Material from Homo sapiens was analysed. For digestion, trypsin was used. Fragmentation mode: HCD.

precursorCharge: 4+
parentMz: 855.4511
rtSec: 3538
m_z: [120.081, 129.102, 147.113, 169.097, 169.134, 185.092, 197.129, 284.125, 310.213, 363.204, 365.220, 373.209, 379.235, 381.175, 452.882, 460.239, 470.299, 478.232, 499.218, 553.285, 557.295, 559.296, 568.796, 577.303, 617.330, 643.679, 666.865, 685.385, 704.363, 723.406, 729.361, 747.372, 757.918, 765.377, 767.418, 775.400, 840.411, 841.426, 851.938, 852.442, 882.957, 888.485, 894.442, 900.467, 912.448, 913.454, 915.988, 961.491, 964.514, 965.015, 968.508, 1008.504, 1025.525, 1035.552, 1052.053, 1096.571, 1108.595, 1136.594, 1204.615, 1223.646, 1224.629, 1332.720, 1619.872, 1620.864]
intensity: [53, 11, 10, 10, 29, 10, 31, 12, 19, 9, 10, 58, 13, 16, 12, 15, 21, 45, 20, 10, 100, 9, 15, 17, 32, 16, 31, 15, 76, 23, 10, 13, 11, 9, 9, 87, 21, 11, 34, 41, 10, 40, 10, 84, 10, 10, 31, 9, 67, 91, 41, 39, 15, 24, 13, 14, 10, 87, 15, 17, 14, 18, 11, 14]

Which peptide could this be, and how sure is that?
KILDPNTGEPAPVLSSPPPADVSTFLAFPSPEK
Posterior probability: 0.99

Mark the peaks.
y1 147.113, y3 373.209, y4 460.239, y5 557.295, y6 704.363, y7 775.400, y8 888.485, y9 1035.552, y11 1223.646, y16²⁺ 851.938, y17²⁺ 900.467, b4 470.299, b9 968.508, b11 1136.594, b12²⁺ 617.330, b13 1332.720, b13²⁺ 666.865, b14²⁺ 723.406, b16 1619.872, y1-H2O 129.102, b3-H2O²⁺ 169.134, b15-H2O²⁺ 757.918, internal PA 169.097, internal SP 185.092, internal PV 197.129, internal GEP 284.125, internal PVL 310.213, internal PPPA 363.204, internal PAPV 365.220, internal PPAD 381.175, internal PPPAD 478.232, internal PNTGE 499.218, internal PPPADV 577.303, immonium F 120.081, y16²⁺ M+1 852.442, b16 M+1 1620.864

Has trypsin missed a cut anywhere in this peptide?
1 (after K1).

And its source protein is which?
Ran GTPase-activating protein 1 (RANGAP1, P46060), residues 413 to 445.

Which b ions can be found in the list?
b4, b9, b11, b12, b13, b14 and b16.